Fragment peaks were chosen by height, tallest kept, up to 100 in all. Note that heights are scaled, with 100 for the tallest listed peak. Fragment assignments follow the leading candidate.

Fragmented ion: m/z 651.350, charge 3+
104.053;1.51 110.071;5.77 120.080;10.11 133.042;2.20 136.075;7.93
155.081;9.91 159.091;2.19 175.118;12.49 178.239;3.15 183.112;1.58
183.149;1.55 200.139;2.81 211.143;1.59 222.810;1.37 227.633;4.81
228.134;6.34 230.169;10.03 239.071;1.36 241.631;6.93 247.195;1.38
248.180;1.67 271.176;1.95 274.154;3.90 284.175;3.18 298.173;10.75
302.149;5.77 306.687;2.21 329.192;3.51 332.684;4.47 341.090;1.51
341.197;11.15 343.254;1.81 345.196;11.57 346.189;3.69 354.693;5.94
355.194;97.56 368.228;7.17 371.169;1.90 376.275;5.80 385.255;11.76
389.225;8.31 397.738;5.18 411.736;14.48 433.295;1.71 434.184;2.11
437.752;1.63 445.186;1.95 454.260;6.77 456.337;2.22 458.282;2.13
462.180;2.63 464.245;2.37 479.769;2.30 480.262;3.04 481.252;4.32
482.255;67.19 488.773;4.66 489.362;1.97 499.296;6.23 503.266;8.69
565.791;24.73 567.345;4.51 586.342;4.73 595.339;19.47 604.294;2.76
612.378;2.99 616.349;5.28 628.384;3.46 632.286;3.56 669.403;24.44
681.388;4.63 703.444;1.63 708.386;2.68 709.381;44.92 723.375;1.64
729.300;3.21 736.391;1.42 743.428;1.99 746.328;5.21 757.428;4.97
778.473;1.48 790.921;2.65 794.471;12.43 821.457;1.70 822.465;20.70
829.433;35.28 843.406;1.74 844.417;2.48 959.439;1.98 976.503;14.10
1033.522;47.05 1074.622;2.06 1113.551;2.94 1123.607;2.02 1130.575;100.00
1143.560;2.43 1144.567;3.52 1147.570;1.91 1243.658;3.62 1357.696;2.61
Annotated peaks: immonium H at 110.071 | immonium F at 120.080 | immonium C(cam) at 133.042 | internal-PG at 155.081 | y1 at 175.118 | internal-LP-CO at 183.149 | internal-IN-CO at 200.139 | internal-LP at 211.143 | internal-IN at 228.134 | intact tag at 230.169 | b2++ at 241.631 | y2-NH3 at 271.176 | b3++ at 298.173 | internal-PGF at 302.149 | b1 at 345.196 | b4-H2O++ at 346.189 | b4++ at 355.194 | y3-NH3 at 368.228 | y3 at 385.255 | b5++ at 411.736 | internal-C[Carbamidomethyl]GLN at 445.186 | a2 at 454.260 | internal-PGFC[Carbamidomethyl] at 462.180 | b2-H2O at 464.245 | b7-H2O++ at 479.769 | b7-NH3++ at 480.262 | b2 at 482.255 | b7++ at 488.773 | y4 at 499.296 | y10++ at 565.791 | a3 at 567.345 | b3 at 595.339 | y5 at 612.378 | internal-PGFC[Carbamidomethyl]GL at 632.286 | y6 at 669.403 | a4 at 681.388 | b4 at 709.381 | a5 at 794.471 | b5 at 822.465 | y7 at 829.433 | y8 at 976.503 | y9 at 1033.522 | y10-NH3 at 1113.551 | b8 at 1123.607 | y10 at 1130.575 | y11 at 1243.658 | y12 at 1357.696
Putative peptide: [TMT6plex]-DHINLPGFC[Carbamidomethyl]GLNPLR [99%]
Mods: a TMT 6/10/11-plex tag on the N-terminus and carbamidomethylation on C9 | Chemical formula: C84[13C]4H139N24[15N]O23S | Monoisotopic mass: 1951.0301 Da | Matched intensity: 80% | Bonds covered: 13 of 14 | From protein: Purine nucleoside phosphorylase (PNP, A0ABI7XWD4) | Organism: Felis catus | Measured neutral mass: 1951.028 Da

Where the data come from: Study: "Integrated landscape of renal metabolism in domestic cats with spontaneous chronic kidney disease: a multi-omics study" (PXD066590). This sample is of Felis catus origin. Recorded for this sample: material: kidney medulla. The peptides come from proteins digested with trypsin. The mass spectrometer was Orbitrap Fusion Lumos.